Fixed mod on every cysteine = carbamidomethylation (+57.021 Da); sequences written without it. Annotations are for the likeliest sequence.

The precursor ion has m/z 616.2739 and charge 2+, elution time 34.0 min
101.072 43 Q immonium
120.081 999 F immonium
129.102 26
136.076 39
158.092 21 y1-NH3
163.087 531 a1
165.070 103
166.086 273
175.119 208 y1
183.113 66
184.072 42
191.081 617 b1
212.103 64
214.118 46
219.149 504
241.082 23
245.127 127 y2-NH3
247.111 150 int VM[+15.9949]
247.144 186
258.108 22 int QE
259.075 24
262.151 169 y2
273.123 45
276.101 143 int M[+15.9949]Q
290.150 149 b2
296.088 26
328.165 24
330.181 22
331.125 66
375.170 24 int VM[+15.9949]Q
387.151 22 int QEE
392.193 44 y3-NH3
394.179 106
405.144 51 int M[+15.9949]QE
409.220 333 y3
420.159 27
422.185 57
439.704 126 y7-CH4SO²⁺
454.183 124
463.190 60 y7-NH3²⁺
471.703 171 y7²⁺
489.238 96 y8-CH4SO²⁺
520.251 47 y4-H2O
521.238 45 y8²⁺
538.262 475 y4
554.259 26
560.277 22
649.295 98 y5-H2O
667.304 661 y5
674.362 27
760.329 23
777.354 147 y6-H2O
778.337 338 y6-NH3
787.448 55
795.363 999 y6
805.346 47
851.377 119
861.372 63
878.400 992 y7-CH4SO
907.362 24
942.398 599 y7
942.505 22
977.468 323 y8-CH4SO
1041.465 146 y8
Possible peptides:
  [+43.0058]-FVM[+15.9949]QEEFSR (85%)
Mass error: -0.5 ppm
Intensity explained: 79%
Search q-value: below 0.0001
From protein: Protein disulfide-isomerase A3 (Pdia3, P27773)
Residues: 336-344
Species: Mus musculus
Neutral mass: 1230.533 Da
Order not shown by the fragments: none

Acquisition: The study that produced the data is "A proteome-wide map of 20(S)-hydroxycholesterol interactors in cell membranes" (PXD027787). The sample was prepared from Mus musculus. A biotinylated, photoreactive chemoproteomics probe mimicking the osteogenic oxysterol 20(S)-hydroxycholesterol was used to map its protein interactors in membranes of living mouse fibroblasts. Probe pulldowns with competition by 20(S)-hydroxycholesterol and related sterols were quantified by TMT multiplexing or label-free analysis. Recorded for this sample: strain: NIH3T3; material: cell lysate; extract: biotinylated 20(S)-hydroxycholesterol probe pulldown. Peptides were generated by digestion with trypsin. Precursors were fragmented using HCD.